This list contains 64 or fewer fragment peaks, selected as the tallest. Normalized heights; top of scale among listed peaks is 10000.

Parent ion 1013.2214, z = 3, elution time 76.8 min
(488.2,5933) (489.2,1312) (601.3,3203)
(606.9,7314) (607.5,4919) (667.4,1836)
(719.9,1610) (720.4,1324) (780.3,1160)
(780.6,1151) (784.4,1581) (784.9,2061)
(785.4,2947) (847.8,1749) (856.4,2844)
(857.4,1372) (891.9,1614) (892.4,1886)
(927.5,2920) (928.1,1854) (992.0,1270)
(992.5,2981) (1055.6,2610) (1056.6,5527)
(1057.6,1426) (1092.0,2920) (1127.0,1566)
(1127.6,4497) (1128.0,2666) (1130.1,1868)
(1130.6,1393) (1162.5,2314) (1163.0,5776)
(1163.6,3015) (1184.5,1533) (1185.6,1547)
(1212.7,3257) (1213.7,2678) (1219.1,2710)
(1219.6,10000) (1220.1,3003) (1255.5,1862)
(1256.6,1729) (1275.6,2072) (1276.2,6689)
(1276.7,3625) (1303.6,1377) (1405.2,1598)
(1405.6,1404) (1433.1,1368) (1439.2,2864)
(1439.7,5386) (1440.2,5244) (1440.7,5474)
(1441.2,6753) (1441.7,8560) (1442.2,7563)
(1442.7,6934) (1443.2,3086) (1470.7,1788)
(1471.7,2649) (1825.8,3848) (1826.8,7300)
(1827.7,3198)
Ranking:
1. [+304.2071]-GAYALK[+304.2071]PEEGSAAEQAAALLPESR 0.99
Mods: a TMTpro tag on the N-terminus and a TMTpro tag on K6 | Monoisotopic mass: 3036.6377 Da | Intensity explained: 44% | Bonds covered: 15 of 23 | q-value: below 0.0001 | Protein match: NADPH-dependent F420 reductase (KY5_2261c, A0A291Q6D1) | Residues: 132-155 | Taxon: Streptomyces formicae
What each peak is: 488.2 (y_4); 601.3 (y_5); 785.4 (y_7); 856.4 (y_8); 927.5 (y_9); 1055.6 (y_10); 1184.5 (y_11); 1255.5 (y_12); 1470.7 (y_15); 1825.8 (y_18); 1130.1 (y_19^2); 1303.6 (y_22^2); 667.4 (b_4); 780.3 (b_5); 1212.7 (b_6); 606.9 (b_6^2); 719.9 (b_8^2); 784.4 (b_9^2); 892.4 (b_12^2); 992.5 (b_14^2); 1092.0 (b_16^2); 1127.6 (b_17^2); 1163.0 (b_18^2); 1219.6 (b_19^2); 1276.2 (b_20^2); 489.2 (y_4 M+1); 857.4 (y_8 M+1); 1213.7 (b_6 M+1); 1256.6 (y_12 M+1)

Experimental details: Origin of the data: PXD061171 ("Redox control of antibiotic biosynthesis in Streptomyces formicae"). The origin of the sample is Streptomyces formicae. Sample conditions: material: whole-cell biomass; medium: SFM agar; time: 5 days growth. The protein sample was treated with trypsin for digestion. Precursors were fragmented using CID; instrument: Orbitrap Eclipse. Fragments were measured at unit resolution, so match them within 0.5 m/z.